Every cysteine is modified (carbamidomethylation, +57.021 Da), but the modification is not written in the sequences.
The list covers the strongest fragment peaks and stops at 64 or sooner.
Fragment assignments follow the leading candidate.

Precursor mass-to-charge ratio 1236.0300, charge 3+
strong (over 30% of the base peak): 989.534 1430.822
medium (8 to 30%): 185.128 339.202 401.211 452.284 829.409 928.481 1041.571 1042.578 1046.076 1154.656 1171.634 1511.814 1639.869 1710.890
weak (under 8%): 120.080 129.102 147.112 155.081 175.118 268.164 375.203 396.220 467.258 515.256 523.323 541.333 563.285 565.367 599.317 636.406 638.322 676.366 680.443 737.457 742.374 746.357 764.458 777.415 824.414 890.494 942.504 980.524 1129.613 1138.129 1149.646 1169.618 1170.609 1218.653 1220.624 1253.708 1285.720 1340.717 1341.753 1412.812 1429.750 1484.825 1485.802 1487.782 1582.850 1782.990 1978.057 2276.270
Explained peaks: 175.118 = y1 | 401.211 = y3 | 515.256 = y4 | 742.374 = y6 | 829.409 = y7 | 928.481 = y8 | 1041.571 = y9 | 1154.656 = y10 | 1253.708 = y11 | 1511.814 = y14 | 1582.850 = y15 | 1639.869 = y16 | 1710.890 = y17 | 1978.057 = y20 | 989.534 = y20^2 | 1046.076 = y21^2 | 1138.129 = y23^2 | 980.524 = y20-18^2 | 1129.613 = y23-17^2 | 1484.825 = y32-17^2 | 1218.653 = b29-17^2 | 1430.822 = b33-17^2 | 155.081 = PG internal | 185.128 = LA internal | 268.164 = IPG internal | 339.202 = AIPG internal | 396.220 = PGLAG internal | 467.258 = PGLAGA internal | 1042.578 = y9 13C
First choice: APLAIPSAAAAAAAAGRIAIPGLAGAGNSVLLVSNLNPER
Probability correct: 0.90
Formula: C163H277N49O49; Calculated mass: 3705.0690 Da; Precursor mass error: -0.2 ppm; Matched intensity: 75%; Cleavages seen: 16 of 39; Species: Homo sapiens

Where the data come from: The origin of the sample is Homo sapiens. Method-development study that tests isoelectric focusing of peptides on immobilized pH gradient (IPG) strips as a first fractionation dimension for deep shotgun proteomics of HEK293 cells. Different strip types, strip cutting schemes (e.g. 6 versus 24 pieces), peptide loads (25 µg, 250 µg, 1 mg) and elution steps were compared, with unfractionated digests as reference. Recorded for this sample: run type: fraction series; strain: HEK293; material: cells; dose: 1 mg peptide; fraction: 03. Peptide fragmentation: HCD.